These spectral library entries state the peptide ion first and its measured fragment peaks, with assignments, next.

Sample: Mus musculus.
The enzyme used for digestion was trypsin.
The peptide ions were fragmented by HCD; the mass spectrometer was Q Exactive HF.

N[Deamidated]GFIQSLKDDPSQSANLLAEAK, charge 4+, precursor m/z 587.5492
101.071 : 0.11 Imm-Q
110.071 : 0.09
111.044 : 0.09
112.076 : 0.05
116.070 : 0.10
120.081 : 1.00 Imm-F
127.050 : 0.06
129.055 : 0.12
129.102 : 0.50 y1-H2O
130.086 : 0.11 y1-NH3
131.118 : 0.04
133.086 : 0.61
136.076 : 0.17
143.118 : 0.04
145.061 : 0.17 a2
147.113 : 0.21 y1
155.070 : 0.11
155.081 : 0.05
170.092 : 0.05
173.055 : 0.11 b2
173.081 : 0.12
177.102 : 0.09
177.112 : 0.13
185.128 : 0.05 int. LA
187.144 : 0.64
199.180 : 0.04
200.139 : 0.10 y2-H2O
201.087 : 0.04 int. AE
215.138 : 0.13
217.107 : 0.06
218.150 : 0.31 y2
228.133 : 0.05 int. NL
233.165 : 0.11 int. FI-CO
242.149 : 0.12 int. IQ
260.197 : 0.04
261.158 : 0.04 int. FI
274.118 : 0.12
275.102 : 0.05
292.128 : 0.14 a3
320.124 : 0.26 b3
329.181 : 0.14 y3-H2O
347.191 : 0.07 y3
359.155 : 0.05 int. KDD
373.278 : 0.05
405.212 : 0.08 a4
418.229 : 0.31 y4
433.206 : 0.06 b4
458.188 : 0.05
504.322 : 0.05
531.313 : 0.30 y5
541.253 : 0.33
555.274 : 0.05
559.271 : 0.05
644.394 : 0.10 y6
670.305 : 0.05
758.439 : 0.23 y7
800.417 : 0.05
829.476 : 0.04 y8
846.467 : 0.05
853.402 : 0.05
916.507 : 0.09 y9
961.500 : 0.25
1141.578 : 0.05
2019.628 : 0.04
Posterior probability: 98%

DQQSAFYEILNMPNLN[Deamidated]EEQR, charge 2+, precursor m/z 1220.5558
101.071 : 0.13 Imm-Q
120.081 : 0.16 Imm-F
129.102 : 0.04
133.060 : 0.06
136.075 : 0.04 Imm-Y
174.825 : 0.04
175.118 : 0.07 y1
198.087 : 0.05
212.102 : 0.04 int. PN
216.097 : 0.09 a2
218.149 : 0.04
226.081 : 0.04 b2-H2O
240.097 : 0.07
244.092 : 0.27 b2
257.125 : 0.05 int. QQ
261.120 : 0.06
269.123 : 0.05
283.143 : 0.05
293.112 : 0.08 int. YE
303.177 : 0.29 y2
306.144 : 0.05 int. SAF
354.139 : 0.04 b3-H2O
355.124 : 0.07 b3-NH3
372.150 : 0.13 b3
384.151 : 0.05
398.165 : 0.08
414.209 : 0.04 y3-H2O
425.176 : 0.04
432.219 : 0.13 y3
440.182 : 0.06 int. FYE
441.172 : 0.12 b4-H2O
459.181 : 0.06 b4
495.183 : 0.08
512.208 : 0.16 b5-H2O
530.218 : 0.06 b5
543.252 : 0.05 y4-H2O
545.233 : 0.06
553.232 : 0.05
561.262 : 0.53 y4
580.237 : 0.07
658.279 : 0.04 y5-H2O
659.273 : 0.09 b6-H2O
660.264 : 0.05 b6-NH3
676.289 : 0.31 y5
788.387 : 0.04
789.372 : 0.09 y6
903.416 : 0.07 y7
951.381 : 0.04 b8-H2O
969.393 : 0.07 b8
982.471 : 0.04
983.446 : 0.06 y8-NH3
999.479 : 0.13
1000.467 : 1.00 y8
1131.506 : 0.29 y9
1228.505 : 0.04
1244.568 : 0.05
1245.547 : 0.30 y10
1358.640 : 0.27 y11
1440.629 : 0.04 b12
1471.719 : 0.11 y12
1600.749 : 0.06 y13
1763.815 : 0.04 y14
1794.866 : 0.04
1910.875 : 0.05 y15
Posterior probability: 99%